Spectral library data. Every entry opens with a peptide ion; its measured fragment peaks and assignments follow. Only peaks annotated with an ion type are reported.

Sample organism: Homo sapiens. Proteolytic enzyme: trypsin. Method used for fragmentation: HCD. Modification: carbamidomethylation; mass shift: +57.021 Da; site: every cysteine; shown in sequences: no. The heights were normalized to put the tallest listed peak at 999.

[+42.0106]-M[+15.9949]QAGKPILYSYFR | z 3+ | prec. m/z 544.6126
735.346[999] = y5
1058.566[953] = y8
190.053[813] = b1
572.281[703] = y4
848.428[457] = y6
136.076[440] = Imm-Y
186.124[294] = GK internal
713.385[280] = y12-NH3²⁺
712.886[240] = y12-H2O²⁺
183.149[232] = PI-CO internal
485.253[185] = y3
318.110[154] = b2
175.118[148] = y1
1060.559[145] = b9
784.403[135] = b7
211.144[106] = PI internal
120.081[102] = Imm-F
162.058[100] = a1
200.103[98] = QA internal
389.149[96] = b3
529.788[94] = y8²⁺
324.229[88] = PIL internal
322.188[86] = y2
305.161[80] = y2-NH3
657.861[76] = y11²⁺
721.895[72] = y12²⁺
446.171[42] = b4
223.108[42] = YS-CO internal
172.108[40] = QA-CO internal
961.519[39] = y7
251.102[34] = YS internal
897.485[34] = b8
1243.690[33] = y10
254.114[30] = b2-CH4SO
574.272[29] = b5
1041.531[29] = y8-NH3
257.126[29] = QAG internal
Confidence in the match: very strong, 99%